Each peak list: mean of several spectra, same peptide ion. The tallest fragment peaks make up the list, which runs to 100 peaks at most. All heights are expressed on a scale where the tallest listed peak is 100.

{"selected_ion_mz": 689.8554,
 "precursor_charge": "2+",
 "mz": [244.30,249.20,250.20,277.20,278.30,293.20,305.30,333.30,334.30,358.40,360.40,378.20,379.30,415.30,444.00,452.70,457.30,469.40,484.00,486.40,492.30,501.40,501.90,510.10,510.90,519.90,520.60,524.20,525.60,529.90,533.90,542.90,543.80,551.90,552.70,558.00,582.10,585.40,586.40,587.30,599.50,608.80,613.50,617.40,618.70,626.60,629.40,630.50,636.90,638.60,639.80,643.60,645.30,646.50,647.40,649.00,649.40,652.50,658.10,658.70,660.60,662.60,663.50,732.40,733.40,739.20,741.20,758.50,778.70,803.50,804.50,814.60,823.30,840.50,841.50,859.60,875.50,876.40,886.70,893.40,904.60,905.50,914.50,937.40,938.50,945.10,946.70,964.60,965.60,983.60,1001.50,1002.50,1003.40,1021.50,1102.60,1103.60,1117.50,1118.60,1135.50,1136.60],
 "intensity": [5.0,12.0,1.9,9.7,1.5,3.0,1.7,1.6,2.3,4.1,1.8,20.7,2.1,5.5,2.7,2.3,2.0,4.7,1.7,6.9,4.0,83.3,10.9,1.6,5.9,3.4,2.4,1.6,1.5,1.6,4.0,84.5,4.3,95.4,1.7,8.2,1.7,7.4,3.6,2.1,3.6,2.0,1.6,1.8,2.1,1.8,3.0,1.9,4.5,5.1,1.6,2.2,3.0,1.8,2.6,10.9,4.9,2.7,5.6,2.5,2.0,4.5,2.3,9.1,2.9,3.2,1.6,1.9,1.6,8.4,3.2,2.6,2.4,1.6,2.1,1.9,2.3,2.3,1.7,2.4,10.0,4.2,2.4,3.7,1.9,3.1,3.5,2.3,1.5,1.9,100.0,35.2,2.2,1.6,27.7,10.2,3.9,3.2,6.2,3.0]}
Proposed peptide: YLTPTAM(ox)VAGNPK (very strong)
Modifications: oxidation on M7
Calculated mass: 1377.6962 Da
Backbone bonds with an ion: 9 of 12
Protein match: Fimbrin (fim1, O59945)
Location: 338-350
Organism: Schizosaccharomyces pombe
Residues the ladder does not order: Y1-L2, G10-N11, P12-K13
Fragment annotation: 244.30 = y2 | 249.20 = a2 | 277.20 = b2 | 293.20 = y6 2+ | 378.20 = b3 | 379.30 = b3 13C | 415.30 = y4 | 486.40 = y5 | 501.40 = y10 2+ | 542.90 = y11-H2O 2+ | 551.90 = y11 2+ | 585.40 = y6 | 586.40 = y6 13C | 629.40 = b6-H2O | 647.40 = b6 | 732.40 = y7 | 733.40 = y7 13C | 803.50 = y8 | 804.50 = y8 13C | 875.50 = b8-H2O | 893.40 = b8 | 904.60 = y9 | 905.50 = y9 13C | 964.60 = b9 | 965.60 = b9 13C | 1001.50 = y10 | 1002.50 = y10 13C | 1102.60 = y11 | 1103.60 = y11 13C | 1117.50 = b11-H2O | 1135.50 = b11 | 1136.60 = b11 13C

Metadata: The biological source of the sample is Schizosaccharomyces pombe. For these spectra the fragmentation method was CID. Fragment masses are of low resolution, good to about 0.5 m/z.